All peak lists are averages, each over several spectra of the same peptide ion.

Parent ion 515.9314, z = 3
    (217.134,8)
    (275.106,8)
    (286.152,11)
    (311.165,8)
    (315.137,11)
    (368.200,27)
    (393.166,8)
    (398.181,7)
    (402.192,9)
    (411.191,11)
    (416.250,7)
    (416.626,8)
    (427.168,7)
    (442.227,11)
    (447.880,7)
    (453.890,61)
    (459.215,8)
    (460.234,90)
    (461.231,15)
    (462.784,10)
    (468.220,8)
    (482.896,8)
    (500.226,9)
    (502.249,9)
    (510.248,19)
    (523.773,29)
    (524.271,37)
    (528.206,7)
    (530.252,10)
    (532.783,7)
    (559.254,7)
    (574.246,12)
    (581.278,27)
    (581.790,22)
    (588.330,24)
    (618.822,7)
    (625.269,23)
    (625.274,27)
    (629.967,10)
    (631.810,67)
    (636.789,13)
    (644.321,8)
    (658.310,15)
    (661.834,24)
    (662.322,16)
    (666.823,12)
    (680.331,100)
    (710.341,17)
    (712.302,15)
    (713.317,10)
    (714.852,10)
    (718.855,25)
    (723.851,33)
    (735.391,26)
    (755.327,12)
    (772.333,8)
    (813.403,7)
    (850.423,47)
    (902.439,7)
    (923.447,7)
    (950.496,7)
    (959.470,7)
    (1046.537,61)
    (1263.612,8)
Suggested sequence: VSPTDPVDFKPESK, 99%
Modified residues: none
Chemical formula: C69H108N16O24
Calculated mass: 1544.7722 Da
Cleavages seen: 9 of 13
Peak assignments: 460.234 -> y(4), 588.330 -> y(5), 735.391 -> y(6), 368.200 -> y(6)(2+), 850.423 -> y(7), 1046.537 -> y(9), 523.773 -> y(9)(2+), 581.278 -> y(10)(2+), 631.810 -> y(11)(2+), 680.331 -> y(12)(2+), 453.890 -> y(12)(3+), 723.851 -> y(13)(2+), 482.896 -> y(13)(3+), 500.226 -> b(5), 442.227 -> y(4)-H2O, 286.152 -> y(5)-NH3(2+), 714.852 -> y(13)-H2O(2+), 510.248 -> prec-NH3(3+), 459.215 -> int(PVDF), 625.274 -> int(PTDPVD), 461.231 -> y(4) M+1, 524.271 -> y(9)(2+) M+1

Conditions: The biological material was derived from Zea mays. Tandem mass spectra were obtained by CID.